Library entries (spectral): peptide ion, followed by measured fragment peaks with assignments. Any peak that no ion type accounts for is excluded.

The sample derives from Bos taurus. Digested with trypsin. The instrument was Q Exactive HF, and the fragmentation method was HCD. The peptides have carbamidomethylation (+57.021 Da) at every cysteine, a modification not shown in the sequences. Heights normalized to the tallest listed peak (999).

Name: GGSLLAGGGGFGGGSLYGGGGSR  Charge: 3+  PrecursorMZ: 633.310
120.08,89 <immonium F>
136.07,257 <immonium Y>
157.13,39 <int LA-CO>
172.07,27 <int GGG>
173.13,46 <int SL-CO>
175.12,102 <y1>
184.07,44 <b3-H2O>
185.13,48 <int LA>
201.12,418 <int SL>
202.08,67 <b3>
221.09,34 <int YG>
229.09,31 <int GGGG>
287.17,74 <a4>
297.16,114 <b4-H2O>
315.17,101 <b4>
327.15,55 <y7++>
376.19,37 <y4>
400.26,84 <a5>
410.24,39 <b5-H2O>
428.25,53 <b5>
433.22,203 <y5>
471.29,45 <a6>
473.21,42 <y6-NH3>
481.28,45 <b6-H2O>
490.24,999 <y6>
499.29,46 <b6>
636.27,45 <y7-NH3>
653.30,857 <y7>
727.37,27 <b10>
766.38,147 <y8>
910.44,70 <y10>
967.46,101 <y11>
1006.46,50 <y12-H2O>
1024.48,231 <y12>
1114.52,97 <b15-H2O>
1132.54,45 <b15>
1171.55,28 <y13>
Probability correct: 0.99